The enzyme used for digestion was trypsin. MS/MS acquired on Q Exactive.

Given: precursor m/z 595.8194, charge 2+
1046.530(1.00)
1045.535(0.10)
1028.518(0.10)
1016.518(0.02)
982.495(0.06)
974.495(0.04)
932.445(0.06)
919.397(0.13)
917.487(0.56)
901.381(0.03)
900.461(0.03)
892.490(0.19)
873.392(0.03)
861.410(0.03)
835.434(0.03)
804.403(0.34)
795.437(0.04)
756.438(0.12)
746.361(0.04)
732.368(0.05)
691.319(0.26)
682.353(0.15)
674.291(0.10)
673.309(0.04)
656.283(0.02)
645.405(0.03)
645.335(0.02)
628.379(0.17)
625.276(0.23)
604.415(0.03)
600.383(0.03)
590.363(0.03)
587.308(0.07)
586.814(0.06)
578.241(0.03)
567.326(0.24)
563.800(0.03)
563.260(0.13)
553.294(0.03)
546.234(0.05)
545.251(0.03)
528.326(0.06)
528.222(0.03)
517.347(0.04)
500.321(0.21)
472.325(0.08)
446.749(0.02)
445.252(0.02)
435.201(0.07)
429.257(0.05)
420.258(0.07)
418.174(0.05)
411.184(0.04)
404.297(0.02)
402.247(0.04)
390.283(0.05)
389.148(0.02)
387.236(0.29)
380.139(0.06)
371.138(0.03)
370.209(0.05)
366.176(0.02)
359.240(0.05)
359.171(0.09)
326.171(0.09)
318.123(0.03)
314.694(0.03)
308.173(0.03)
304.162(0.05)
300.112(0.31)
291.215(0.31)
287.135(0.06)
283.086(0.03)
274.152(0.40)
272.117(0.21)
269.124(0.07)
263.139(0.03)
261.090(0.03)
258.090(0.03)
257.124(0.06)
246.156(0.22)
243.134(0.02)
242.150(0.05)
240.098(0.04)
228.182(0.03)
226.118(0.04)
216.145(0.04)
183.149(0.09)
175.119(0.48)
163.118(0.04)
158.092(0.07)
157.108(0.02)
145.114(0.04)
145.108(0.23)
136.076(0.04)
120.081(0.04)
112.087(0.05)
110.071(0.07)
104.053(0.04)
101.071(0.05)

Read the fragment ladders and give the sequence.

The precursor sits at m/z 595.8194 with charge 2+, so the neutral mass is 1189.624 Da.

From the C-terminus, the y series, with water plus one proton (19.018) as its origin:
y1 175.119: +156.101 = R
y2 304.162: +129.043 = E
y3 435.201: +131.039 = M
y4 563.260: +128.059 = Q
y5 691.319: +128.059 = Q
y6 804.403: +113.084 = L/I
y7 917.487: +113.084 = L/I
MH+ minus the last y ion: 273.14 = E with the terminal +144.10

With a proton (1.007) as the starting point, the b ladder from the N-terminus reads:
b1 274.152: +273.145 = E with the terminal +144.10
b2 387.236: +113.084 = L/I
b3 500.321: +113.085 = L/I
b4 628.379: +128.058 = Q
b5 756.438: +128.059 = Q
b7 1016.518: +260.080 = a gap consistent with E + M
End of the b ladder to MH+ - H2O: 156.10 = R

The spectrum is assigned to (itraq4)-ELLQQMER, calculated mass 1189.625 Da. The masses do not tell L from I, so that choice is not read from the ladders.

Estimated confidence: firm, 99%
Peak labels:
m/z 917.487: y_7
m/z 175.119: y_1
m/z 274.152: b_1
m/z 804.403: y_6
m/z 387.236: b_2
m/z 691.319: y_5
m/z 145.108: cleaved tag
m/z 246.156: a_1
m/z 500.321: b_3
m/z 628.379: b_4
m/z 563.260: y_4
m/z 756.438: b_5
m/z 674.291: y_5-NH3
m/z 472.325: a_3
m/z 587.308: precursor-NH3++
m/z 435.201: y_3
m/z 158.092: y_1-NH3
m/z 287.135: y_2-NH3
m/z 586.814: precursor-H2O++
m/z 257.124: internal QQ
m/z 112.087: immonium R-NH3
m/z 418.174: y_3-NH3
m/z 359.240: a_2
m/z 242.150: internal LQ
m/z 546.234: y_4-NH3
m/z 370.209: internal LQQ
m/z 304.162: y_2
m/z 101.071: immonium Q
m/z 673.309: y_5-H2O
m/z 104.053: immonium M
m/z 900.461: y_7-NH3
m/z 261.090: internal ME
m/z 371.138: internal QME-H2O
m/z 600.383: a_4
m/z 545.251: y_4-H2O
m/z 157.108: y_1-H2O
m/z 389.148: internal QME
m/z 1016.518: b_7